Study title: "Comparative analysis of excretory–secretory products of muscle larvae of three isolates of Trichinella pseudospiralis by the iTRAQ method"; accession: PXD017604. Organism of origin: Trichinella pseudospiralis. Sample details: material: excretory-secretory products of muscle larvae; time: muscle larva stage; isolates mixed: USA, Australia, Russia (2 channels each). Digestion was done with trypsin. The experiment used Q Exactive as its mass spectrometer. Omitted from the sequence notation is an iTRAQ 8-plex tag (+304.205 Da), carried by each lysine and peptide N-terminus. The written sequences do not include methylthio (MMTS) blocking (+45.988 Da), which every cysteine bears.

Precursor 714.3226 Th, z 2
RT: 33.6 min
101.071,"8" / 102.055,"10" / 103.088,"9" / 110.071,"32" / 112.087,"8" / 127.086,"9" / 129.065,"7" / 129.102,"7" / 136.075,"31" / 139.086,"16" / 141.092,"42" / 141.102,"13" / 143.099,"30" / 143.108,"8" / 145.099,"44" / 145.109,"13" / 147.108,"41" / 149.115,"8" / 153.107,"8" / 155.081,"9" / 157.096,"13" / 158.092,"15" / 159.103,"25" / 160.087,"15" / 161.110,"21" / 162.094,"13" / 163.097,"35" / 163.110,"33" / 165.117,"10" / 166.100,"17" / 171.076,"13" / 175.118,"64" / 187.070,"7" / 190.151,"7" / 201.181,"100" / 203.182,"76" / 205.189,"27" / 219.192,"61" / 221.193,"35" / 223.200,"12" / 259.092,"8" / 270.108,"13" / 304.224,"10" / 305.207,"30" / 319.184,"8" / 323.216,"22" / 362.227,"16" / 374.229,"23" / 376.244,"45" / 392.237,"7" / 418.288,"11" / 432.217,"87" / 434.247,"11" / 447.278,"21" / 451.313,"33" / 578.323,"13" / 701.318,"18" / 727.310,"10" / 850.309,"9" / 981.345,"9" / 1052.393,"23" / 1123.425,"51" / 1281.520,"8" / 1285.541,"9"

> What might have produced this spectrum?
AAMCPGDAGER
Certainty: confident, 99%

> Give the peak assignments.
432.217 is y4, 175.118 is y1, 376.244 is b1, 1052.393 is y10, 447.278 is b2, 701.318 is y7, 158.092 is y1-NH3, 578.323 is b3, 270.108 is internal-PGD, 102.055 is Imm-E, 727.310 is b4, 850.309 is y8, 981.345 is y9, 112.087 is Imm-R-NH3

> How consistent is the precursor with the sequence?
The theoretical m/z is 714.3228, which gives an error of -0.2 ppm.

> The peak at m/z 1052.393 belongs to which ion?
m/z 1052.393, ion y10, the last 10 residues (AMCPGDAGER), charge 1+.

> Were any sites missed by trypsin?
No missed cleavages.